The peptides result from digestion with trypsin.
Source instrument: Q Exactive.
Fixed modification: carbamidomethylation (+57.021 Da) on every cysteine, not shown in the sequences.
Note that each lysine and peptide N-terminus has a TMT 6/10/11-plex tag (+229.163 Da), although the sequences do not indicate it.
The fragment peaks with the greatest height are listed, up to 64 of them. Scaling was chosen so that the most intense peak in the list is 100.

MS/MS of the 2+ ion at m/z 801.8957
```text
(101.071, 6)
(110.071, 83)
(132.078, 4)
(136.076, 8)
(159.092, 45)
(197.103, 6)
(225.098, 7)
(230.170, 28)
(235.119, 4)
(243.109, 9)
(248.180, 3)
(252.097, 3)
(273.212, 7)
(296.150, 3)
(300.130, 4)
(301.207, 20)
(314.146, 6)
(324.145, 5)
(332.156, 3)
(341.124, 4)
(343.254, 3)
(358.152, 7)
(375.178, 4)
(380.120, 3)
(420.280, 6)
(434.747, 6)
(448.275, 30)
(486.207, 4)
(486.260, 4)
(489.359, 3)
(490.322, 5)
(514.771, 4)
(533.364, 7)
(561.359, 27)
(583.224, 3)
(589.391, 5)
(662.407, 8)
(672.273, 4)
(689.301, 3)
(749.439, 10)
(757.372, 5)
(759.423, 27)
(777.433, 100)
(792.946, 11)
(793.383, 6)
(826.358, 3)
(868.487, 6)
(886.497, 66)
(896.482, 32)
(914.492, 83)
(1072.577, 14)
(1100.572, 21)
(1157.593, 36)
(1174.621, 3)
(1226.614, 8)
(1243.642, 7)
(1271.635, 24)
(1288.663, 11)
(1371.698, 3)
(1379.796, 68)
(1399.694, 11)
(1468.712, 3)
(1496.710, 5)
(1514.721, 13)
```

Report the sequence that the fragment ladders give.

The precursor m/z of 801.8957 at charge 2+ translates to a neutral mass of 1601.777 Da.

y series, read from the C-terminus, starting from water plus a proton (19.018):
y(n) 332.156: +313.138 = a gap of unknown composition
y(n) 689.301: +357.145 = a gap of unknown composition
y(n) 826.358: +137.057 = H
Subtracting the last y ion from MH+: 776.43 = a gap of unknown composition

b ions read from the N-terminal end; the starting point is a proton (1.007):
b1 301.207: +300.200 = A with the terminal +229.16
b2 448.275: +147.068 = F
b3 561.359: +113.084 = L/I
b5 777.433: +216.074 = perhaps D + T, or E + S (order unknown)
b6 914.492: +137.059 = H
b7 1100.572: +186.080 = W
b8 1157.593: +57.021 = G
b9 1271.635: +114.042 = N
b10 1399.694: +128.059 = Q
Spacing between the final b ion and MH+ minus water: 185.08 = perhaps A + N, or G + Q (order unknown)

These singly charged ions give only part of the sequence: AFL(216.074 Da)HWGNQ(185.08 Da). Leu and Ile weigh the same, so both are written L.

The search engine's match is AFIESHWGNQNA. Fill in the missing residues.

The gap of 216.074 is ES, calculated 216.075.
The gap of 185.08 is NA, calculated 185.080.
Peptide mass: 1601.779 Da (calculated).

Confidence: confident, 99%
What each peak is:
332.156 y3 +QNA
689.301 y6 +WGN
826.358 y7 +H
301.207 b1 +A
448.275 b2 +F
561.359 b3 +I
777.433 b5 +ES
914.492 b6 +H
1100.572 b7 +W
1157.593 b8 +G
1271.635 b9 +N
1399.694 b10 +Q
757.372 b11²⁺ +N
314.146 y3-H2O
672.273 y6-NH3
759.423 b5-H2O
896.482 b6-H2O
1496.710 b11-NH3
273.212 a1
420.280 a2
533.364 a3
749.439 a5
886.497 a6
1072.577 a7
1243.642 a9
1371.698 a10
793.383 parent-NH3²⁺
197.103 internal-SH-CO
225.098 internal-SH
243.109 internal-NQ
296.150 internal-HW-CO
300.130 internal-GNQ
324.145 internal-HW
358.152 internal-WGN
486.207 internal-WGNQ
101.071 immonium Q
110.071 immonium H
159.092 immonium W
230.170 tag ion